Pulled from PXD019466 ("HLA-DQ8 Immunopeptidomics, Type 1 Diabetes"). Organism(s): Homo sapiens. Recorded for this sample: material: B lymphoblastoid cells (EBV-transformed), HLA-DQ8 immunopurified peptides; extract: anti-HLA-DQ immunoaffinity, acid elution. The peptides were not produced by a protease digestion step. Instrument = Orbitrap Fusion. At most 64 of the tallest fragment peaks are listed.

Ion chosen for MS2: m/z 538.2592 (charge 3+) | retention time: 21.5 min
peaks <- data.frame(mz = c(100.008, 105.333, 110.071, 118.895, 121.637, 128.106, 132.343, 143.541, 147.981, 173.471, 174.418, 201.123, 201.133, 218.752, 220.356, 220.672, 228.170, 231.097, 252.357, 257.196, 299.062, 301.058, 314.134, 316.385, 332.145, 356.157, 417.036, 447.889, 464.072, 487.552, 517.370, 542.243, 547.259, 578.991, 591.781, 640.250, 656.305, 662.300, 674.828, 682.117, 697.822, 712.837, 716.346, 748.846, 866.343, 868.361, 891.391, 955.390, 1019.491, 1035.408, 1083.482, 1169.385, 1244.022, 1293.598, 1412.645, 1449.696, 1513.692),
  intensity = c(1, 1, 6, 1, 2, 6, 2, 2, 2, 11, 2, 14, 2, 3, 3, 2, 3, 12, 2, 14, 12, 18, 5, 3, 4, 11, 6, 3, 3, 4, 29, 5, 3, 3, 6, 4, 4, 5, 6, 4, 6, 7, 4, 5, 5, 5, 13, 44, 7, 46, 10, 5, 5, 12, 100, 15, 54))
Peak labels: {"356.157": "y3 +HEA", "640.250": "y5 +M(ox)H", "868.361": "y7 +VE", "955.390": "y8 +S", "1083.482": "y9 +K", "542.243": "y9(2+)", "591.781": "y10(2+) +V", "656.305": "y11(2+) +E", "1412.645": "y12 +T", "1513.692": "y13 +T", "201.123": "b2 +VT", "891.391": "y8-CH4SO", "1019.491": "y9-CH4SO", "1293.598": "y11-H2O", "697.822": "y12-H2O(2+)", "1449.696": "y13-CH4SO", "228.170": "int(VK)", "231.097": "int(TE)", "314.134": "int(TTE-H2O)", "332.145": "int(TTE)", "110.071": "imm. H"}
Hits: {"VTTEVKSVEM(ox)HHEA": "confident"}
Mods: oxidation on M10
Calculated monoisotopic mass: 1611.7563 Da
Mass error: -0.3 ppm
Explained intensity: 59%
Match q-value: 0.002